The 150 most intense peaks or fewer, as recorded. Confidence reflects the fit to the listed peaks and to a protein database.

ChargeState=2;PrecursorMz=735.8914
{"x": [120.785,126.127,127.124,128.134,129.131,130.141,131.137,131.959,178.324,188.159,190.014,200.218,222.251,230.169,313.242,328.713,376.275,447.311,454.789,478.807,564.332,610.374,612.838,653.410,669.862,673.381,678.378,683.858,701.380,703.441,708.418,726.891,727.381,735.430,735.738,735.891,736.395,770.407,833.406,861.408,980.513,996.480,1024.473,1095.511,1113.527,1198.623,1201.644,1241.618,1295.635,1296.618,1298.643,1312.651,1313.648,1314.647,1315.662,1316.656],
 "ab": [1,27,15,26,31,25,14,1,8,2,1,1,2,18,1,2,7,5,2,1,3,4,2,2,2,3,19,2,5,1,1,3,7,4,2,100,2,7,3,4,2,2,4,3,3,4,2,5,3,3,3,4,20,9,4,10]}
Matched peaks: [(735.891, "prec^2+"), (129.131, "reporter"), (126.127, "reporter"), (128.134, "reporter"), (130.141, "reporter"), (678.378, "y7^2+"), (230.169, "tag ion"), (127.124, "reporter"), (131.137, "reporter"), (727.381, "prec-17^2+"), (770.407, "y4"), (376.275, "y1"), (447.311, "y2"), (701.380, "b4"), (610.374, "y3"), (861.408, "b5"), (1024.473, "b6"), (726.891, "prec-18^2+"), (564.332, "y5^2+"), (673.381, "a4"), (1095.511, "b7"), (996.480, "a6"), (669.862, "y7-17^2+"), (736.395, "prec^2+ iso1"), (612.838, "y6-17^2+")]
Suggested sequence: DNNK(+229.16)C(+57.02)YAK(+229.16)
Probability: 99%
PTMs: a TMT 6/10/11-plex tag on K4, carbamidomethylation on C5 and a TMT 6/10/11-plex tag on K8
Monoisotopic mass: 1469.7702 Da
Cleavages seen: 6 of 7
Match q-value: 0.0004
Source protein: Thioredoxin reductase 1, cytoplasmic (TXNRD1, Q16881)
Residues: 567-574
Species: Homo sapiens

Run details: Biological source: Homo sapiens. Sample details: material: cultured cells. The protease here was trypsin. Spectra were recorded on Orbitrap Fusion Lumos using HCD fragmentation.